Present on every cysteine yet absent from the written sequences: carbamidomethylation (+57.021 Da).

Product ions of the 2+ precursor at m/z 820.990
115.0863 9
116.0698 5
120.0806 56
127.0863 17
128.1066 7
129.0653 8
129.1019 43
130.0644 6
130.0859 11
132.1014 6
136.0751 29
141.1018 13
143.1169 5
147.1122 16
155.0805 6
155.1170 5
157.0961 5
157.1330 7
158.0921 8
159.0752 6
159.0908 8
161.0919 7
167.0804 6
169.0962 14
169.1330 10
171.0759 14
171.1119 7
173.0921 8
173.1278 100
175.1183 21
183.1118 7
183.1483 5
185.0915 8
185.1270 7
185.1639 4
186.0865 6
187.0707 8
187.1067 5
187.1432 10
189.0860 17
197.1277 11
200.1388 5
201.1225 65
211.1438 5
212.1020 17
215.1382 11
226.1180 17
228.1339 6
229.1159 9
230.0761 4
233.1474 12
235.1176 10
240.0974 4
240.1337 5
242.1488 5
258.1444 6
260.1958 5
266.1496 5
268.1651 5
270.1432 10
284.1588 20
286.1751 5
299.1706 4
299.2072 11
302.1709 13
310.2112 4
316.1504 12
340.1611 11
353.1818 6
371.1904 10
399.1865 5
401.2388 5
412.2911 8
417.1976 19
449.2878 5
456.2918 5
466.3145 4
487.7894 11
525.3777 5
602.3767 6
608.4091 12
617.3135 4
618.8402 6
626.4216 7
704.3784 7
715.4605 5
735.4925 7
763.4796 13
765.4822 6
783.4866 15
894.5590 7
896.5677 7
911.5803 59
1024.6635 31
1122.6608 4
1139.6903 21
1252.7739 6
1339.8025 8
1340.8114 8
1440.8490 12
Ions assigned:
ion	m/z
y1 +K	147.1122
y2 +L	260.1958
y4 +RW	602.3767
y5 +L	715.4605
y7 +PV	911.5803
y7²⁺	456.2918
y8 +L	1024.6635
y9 +D	1139.6903
y10 +L	1252.7739
y11 +S	1339.8025
y12 +T	1440.8490
b2 +TV	201.1225
b3 +T	302.1709
b6 +SLD	617.3135
y1-H2O	129.1019
y1-NH3	130.0859
y7-NH3	894.5590
y9-NH3	1122.6608
b2-H2O	183.1118
b3-H2O	284.1588
b4-H2O	371.1904
a2	173.1278
internal LPV	310.2112
internal SLD	316.1504
internal VTSL	401.2388
internal TSLD	417.1976
internal PVLR	466.3145
W immonium	159.0908
y11 isotope	1340.8114
Leading candidate: TVTSLDLPVLRWLK
Confidence in the match: 0.99
Molecular formula: C77H129N19O20; Explained intensity: 44%; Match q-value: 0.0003; Residues whose order the peaks leave open: T1-V2, P8-V9, R11-W12

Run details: Enzymatic digestion was performed using trypsin. Method used for fragmentation: HCD.